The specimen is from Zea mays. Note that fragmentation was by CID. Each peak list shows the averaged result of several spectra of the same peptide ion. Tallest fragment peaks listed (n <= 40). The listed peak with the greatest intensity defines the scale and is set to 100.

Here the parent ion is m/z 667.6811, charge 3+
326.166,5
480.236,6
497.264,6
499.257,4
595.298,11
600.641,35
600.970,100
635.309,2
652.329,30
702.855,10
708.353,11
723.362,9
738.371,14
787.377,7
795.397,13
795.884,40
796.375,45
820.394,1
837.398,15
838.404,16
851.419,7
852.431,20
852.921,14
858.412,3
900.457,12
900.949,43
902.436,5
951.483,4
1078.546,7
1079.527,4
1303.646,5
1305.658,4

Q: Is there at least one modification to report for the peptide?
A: Yes. Modification list: deamidation on N5.

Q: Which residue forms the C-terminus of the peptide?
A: Arginine, R.

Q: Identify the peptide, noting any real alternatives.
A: SLPLN(+0.98)ATPQQLEEEFKR (confidence 0.99)

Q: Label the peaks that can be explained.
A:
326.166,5 [int. PLN(+0.98)]
480.236,6 [n/a]
497.264,6 [n/a]
499.257,4 [n/a]
595.298,11 [y9-NH3^2+]
600.641,35 [n/a]
600.970,100 [y15^3+]
635.309,2 [n/a]
652.329,30 [y10^2+]
702.855,10 [y11^2+]
708.353,11 [y5]
723.362,9 [n/a]
738.371,14 [y12^2+]
787.377,7 [y13-NH3^2+]
795.397,13 [n/a]
795.884,40 [y13^2+]
796.375,45 [y13^2+ isotope]
820.394,1 [y6-NH3]
837.398,15 [y6]
838.404,16 [y6 isotope]
851.419,7 [n/a]
852.431,20 [y14^2+]
852.921,14 [y14^2+ isotope]
858.412,3 [n/a]
900.457,12 [n/a]
900.949,43 [y15^2+]
902.436,5 [n/a]
951.483,4 [n/a]
1078.546,7 [y8]
1079.527,4 [n/a]
1303.646,5 [y10]
1305.658,4 [n/a]